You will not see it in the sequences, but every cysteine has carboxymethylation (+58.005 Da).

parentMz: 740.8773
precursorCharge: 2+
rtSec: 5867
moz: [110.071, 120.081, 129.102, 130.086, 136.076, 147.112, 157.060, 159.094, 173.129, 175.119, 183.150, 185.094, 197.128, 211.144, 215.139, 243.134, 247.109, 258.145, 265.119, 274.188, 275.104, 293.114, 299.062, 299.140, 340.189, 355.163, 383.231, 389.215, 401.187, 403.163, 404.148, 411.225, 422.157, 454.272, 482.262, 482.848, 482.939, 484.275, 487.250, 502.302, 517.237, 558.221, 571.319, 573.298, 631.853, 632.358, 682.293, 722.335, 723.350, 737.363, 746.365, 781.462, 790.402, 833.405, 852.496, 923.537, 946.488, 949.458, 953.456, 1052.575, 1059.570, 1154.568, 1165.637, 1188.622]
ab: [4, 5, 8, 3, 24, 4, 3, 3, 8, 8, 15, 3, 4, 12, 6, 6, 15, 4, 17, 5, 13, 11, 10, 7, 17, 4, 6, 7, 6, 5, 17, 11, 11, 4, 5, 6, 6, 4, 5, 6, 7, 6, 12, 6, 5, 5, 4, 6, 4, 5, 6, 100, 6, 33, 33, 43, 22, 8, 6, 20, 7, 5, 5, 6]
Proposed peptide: GCPLEAAPLPAEVR
How sure: 99%
Modified residues: only the fixed ones
Chemical formula: C64H105N17O21S
Calculated mass: 1479.7392 Da
Error: +0.6 ppm
Matched intensity: 41%
Bond coverage: 9 of 13
Source protein: Disco-interacting protein 2 homolog A (DIP2A, Q14689)
Position in protein: 5-18
Species: Homo sapiens
Measured neutral mass: 1479.740 Da
Order taken from the database: G1-C2, P8-L9, P10-E12
What each peak is: y7 781.462; y9 923.537; y8 852.496; y10 1052.575; internal PLE 340.189; y5 571.319; internal PLEA 411.225; y1 175.119; b5 558.221; y2 274.188; y12^2 M+1 632.358; y12^2 631.853; internal PLEAA 482.262; y11 1165.637; b7-18 682.293
Probably co-isolated: EYELLSDELNQK [z=2] - y1 147.112; b2 293.114; y3 389.215; b3 422.157; y4 502.302; y6 746.365; y7 833.405; y8 946.488; y9 1059.570

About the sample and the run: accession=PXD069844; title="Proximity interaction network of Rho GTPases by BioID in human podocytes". The biological source of the sample is Homo sapiens. The sample: material: immortalized podocytes, streptavidin pulldown; treatment: BioID bait Rac1; genotype: nucleotide-free mutant. The protein sample was treated with trypsin for digestion. Run on Orbitrap Fusion.